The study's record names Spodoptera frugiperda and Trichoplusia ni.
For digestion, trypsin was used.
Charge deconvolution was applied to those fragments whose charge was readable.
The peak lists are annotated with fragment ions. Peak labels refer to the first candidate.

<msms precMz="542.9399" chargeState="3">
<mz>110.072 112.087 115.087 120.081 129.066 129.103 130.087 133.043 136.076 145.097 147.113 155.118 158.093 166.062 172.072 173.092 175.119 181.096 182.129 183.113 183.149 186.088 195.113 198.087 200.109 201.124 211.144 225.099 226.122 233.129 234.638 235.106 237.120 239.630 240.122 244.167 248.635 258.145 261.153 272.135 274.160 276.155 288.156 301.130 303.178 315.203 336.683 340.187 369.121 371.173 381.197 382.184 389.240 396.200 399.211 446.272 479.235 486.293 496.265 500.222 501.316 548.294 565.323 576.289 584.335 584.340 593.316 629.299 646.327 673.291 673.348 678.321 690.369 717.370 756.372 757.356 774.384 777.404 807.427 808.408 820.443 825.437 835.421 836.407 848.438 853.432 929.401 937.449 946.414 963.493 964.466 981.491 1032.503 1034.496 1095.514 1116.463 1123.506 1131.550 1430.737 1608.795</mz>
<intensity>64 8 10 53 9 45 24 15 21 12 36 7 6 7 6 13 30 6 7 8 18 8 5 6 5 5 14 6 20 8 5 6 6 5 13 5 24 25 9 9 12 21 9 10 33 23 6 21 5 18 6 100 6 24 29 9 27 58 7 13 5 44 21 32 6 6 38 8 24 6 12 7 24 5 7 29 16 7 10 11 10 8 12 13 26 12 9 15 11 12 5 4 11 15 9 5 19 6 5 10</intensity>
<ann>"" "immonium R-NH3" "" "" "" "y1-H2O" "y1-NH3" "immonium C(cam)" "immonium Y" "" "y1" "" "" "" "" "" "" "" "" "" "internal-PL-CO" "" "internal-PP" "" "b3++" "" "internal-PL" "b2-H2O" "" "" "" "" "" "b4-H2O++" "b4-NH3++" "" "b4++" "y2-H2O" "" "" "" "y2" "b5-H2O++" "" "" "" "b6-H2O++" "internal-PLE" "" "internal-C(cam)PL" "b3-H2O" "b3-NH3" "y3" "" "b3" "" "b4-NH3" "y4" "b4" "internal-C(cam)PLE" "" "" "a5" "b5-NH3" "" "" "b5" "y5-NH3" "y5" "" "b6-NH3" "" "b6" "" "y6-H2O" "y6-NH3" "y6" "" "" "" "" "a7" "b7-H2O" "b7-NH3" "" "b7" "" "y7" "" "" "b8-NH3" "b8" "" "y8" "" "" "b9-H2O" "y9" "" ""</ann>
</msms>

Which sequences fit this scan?
QNRPPPYQC(cam)PLEK [99%]

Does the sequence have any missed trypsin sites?
Missed sites: 0.

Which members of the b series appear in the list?
b3, b4, b5, b6, b7 and b8.